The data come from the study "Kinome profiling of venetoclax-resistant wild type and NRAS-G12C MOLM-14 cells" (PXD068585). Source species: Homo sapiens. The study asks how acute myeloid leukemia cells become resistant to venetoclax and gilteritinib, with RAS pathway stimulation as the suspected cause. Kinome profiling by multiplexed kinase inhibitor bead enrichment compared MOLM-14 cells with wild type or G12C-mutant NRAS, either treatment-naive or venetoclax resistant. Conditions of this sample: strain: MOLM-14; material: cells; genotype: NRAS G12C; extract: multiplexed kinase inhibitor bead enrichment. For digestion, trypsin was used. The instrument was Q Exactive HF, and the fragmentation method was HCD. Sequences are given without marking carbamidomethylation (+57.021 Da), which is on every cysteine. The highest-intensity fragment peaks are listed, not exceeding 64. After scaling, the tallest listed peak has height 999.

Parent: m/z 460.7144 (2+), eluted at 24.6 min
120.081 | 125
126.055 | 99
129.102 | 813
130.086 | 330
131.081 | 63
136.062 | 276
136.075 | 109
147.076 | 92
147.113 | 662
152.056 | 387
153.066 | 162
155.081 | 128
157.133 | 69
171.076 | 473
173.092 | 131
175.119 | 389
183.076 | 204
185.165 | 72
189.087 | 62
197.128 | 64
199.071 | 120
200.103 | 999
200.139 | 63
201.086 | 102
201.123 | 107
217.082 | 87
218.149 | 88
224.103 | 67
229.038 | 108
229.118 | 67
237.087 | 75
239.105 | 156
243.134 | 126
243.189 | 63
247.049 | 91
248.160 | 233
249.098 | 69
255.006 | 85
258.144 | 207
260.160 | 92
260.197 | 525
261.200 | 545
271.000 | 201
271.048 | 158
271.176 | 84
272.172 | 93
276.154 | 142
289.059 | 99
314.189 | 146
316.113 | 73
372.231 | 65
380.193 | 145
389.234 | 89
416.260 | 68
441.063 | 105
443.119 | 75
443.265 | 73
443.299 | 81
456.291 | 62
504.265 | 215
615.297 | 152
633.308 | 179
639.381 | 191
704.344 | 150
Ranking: {"ESAEDLEK": "confident"}
Modified residues: none | Share of listed intensity explained: 29% | Bond coverage: 6 of 7 | Specificity: one end was not made by the enzyme
Ions assigned: y1 at 147.113; y2 at 276.154; y3 at 389.234; y4 at 504.265; y5 at 633.308; y6 at 704.344; b2 at 217.082; y1-H2O at 129.102; y1-NH3 at 130.086; y2-H2O at 258.144; y5-H2O at 615.297; b2-H2O at 199.071; a2 at 189.087; int(AED) at 316.113